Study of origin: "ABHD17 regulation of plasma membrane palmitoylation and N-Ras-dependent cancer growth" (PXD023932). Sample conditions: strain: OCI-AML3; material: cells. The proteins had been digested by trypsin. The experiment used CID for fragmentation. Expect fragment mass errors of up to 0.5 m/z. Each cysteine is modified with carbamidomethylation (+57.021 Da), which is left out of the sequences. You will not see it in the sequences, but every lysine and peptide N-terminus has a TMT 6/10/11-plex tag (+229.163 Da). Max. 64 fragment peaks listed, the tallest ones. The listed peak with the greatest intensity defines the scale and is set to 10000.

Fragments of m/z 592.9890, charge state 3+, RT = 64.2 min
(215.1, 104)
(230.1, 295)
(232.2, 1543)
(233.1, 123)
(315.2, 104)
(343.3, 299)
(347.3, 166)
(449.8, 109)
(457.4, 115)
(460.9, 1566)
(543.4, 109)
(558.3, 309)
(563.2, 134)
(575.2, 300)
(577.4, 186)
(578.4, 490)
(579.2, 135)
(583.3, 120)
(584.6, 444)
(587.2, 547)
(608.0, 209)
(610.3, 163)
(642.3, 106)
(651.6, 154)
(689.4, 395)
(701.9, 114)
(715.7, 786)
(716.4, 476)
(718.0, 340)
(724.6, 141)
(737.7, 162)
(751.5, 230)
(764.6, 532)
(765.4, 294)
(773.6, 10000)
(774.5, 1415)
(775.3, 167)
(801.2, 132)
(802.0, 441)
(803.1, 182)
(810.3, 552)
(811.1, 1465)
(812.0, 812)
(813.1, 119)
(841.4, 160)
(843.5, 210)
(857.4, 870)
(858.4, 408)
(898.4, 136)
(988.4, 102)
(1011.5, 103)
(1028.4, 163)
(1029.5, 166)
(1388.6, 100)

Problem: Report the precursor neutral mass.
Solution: Result 1775.945 Da; calc: (m/z − 1.00728) × 3.

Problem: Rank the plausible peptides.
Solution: LNTPSDKSEDGR
Reliability: very strong

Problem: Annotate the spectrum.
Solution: 232.2 y2 | 343.3 b1 | 460.9 y6^2 | 558.3 b3 | 587.2 prec-18^3 | 608.0 b7^2 | 715.7 b9^2 | 718.0 y11^2 | 764.6 b10-18^2 | 773.6 b10^2 | 802.0 b11^2 | 857.4 b6 | 858.4 b6 M+1